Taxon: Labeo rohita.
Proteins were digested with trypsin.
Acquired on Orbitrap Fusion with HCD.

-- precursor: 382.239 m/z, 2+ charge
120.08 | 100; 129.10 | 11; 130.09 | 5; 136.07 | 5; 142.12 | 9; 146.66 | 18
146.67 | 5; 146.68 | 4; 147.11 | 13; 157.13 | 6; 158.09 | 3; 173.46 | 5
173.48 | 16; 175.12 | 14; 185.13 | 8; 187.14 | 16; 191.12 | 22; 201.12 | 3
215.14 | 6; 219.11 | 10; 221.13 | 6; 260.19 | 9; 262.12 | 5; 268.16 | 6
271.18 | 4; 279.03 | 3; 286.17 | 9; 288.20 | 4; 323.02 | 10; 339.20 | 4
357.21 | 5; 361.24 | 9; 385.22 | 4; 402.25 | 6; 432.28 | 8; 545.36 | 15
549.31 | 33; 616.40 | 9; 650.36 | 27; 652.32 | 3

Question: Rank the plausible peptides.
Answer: FALATLK [confident, 99%]

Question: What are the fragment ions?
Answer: 120.08 is immonium F | 191.12 is a2 | 187.14 is int(TL-CO) | 545.36 is y5 | 147.11 is y1 | 129.10 is y1-H2O | 219.11 is b2 | 286.17 is int(LAT) | 616.40 is y6 | 260.19 is y2 | 361.24 is y3 | 432.28 is y4 | 185.13 is int(AL) | 268.16 is int(LAT-H2O) | 215.14 is int(TL) | 157.13 is int(AL-CO) | 130.09 is y1-NH3 | 357.21 is int(ALAT) | 385.22 is b4-H2O

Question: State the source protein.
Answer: Cytochrome P450 2J6-like protein (ROHU_031109, A0A498LSD6), residues 136 to 142 (not unique: other genes encoding it, 2).

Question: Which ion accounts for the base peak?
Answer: The peak at m/z 120.08 is immonium F: the immonium ion of phenylalanine.

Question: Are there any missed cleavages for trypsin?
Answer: No, none.

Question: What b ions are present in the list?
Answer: b2.